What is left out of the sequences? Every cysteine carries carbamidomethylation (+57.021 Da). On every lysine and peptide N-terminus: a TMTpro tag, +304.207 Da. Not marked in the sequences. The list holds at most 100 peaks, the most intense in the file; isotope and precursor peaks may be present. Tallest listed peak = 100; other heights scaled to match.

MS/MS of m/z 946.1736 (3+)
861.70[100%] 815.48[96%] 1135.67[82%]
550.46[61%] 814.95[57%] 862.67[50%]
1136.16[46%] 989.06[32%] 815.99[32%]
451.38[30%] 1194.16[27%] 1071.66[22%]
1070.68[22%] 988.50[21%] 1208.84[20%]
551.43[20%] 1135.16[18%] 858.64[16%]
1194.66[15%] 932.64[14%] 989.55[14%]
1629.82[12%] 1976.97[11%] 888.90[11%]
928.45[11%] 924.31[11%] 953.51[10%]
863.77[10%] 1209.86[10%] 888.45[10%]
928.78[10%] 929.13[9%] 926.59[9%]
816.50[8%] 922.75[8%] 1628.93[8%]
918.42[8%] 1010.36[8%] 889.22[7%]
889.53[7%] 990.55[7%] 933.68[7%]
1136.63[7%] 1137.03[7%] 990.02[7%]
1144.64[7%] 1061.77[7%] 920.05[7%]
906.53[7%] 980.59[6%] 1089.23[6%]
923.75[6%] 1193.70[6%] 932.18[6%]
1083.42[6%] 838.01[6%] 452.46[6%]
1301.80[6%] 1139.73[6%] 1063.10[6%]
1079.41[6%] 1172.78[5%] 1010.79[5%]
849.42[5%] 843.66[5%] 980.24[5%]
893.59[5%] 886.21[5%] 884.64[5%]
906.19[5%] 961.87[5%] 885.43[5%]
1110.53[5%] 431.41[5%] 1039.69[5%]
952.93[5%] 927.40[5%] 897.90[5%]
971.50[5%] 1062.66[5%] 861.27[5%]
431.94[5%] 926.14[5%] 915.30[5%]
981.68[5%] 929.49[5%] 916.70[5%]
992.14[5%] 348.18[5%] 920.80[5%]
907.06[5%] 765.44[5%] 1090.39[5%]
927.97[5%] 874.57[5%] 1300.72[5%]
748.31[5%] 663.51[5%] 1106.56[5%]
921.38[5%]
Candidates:
  FVCM(ox)LVTEDNVFEAPTIVK 0.99
Mods: oxidation on M4
Error: -2.0 ppm
Intensity explained: 35%
Cleavages seen: 12 of 18
From protein: CD166 antigen (ALCAM, Q13740)
Residues: 111-129
Fragment assignments:
| m/z | ion |
|---|---|
| 431.41 | y(5)^2 |
| 451.38 | y(1) |
| 550.46 | y(2) |
| 663.51 | y(3) |
| 765.44 | b(10)^2 |
| 814.95 | b(11)^2 |
| 843.66 | y(5)-H2O |
| 858.64 | b(4) |
| 861.70 | y(5) |
| 862.67 | y(5) 13C |
| 888.90 | b(12)^2 |
| 932.64 | y(6) |
| 971.50 | b(5) |
| 988.50 | b(14)^2 |
| 1061.77 | y(7) |
| 1062.66 | y(7) 13C |
| 1070.68 | b(6) |
| 1208.84 | y(8) |
| 1209.86 | y(8) 13C |
| 1300.72 | b(8) |
| 1628.93 | b(11) |

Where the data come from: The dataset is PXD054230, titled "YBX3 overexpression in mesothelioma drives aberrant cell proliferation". Source organism: Homo sapiens. Sample conditions: material: cultured cells; extract: OOPS interface (RNA-bound proteins); mixed conditions: mesothelioma patient-derived cell lines 7T, 8T, 13T and healthy primary control cells. The peptides result from digestion with trypsin. These are CID spectra acquired on Orbitrap Fusion Lumos. MS2 resolution: low (0.5 m/z tolerance).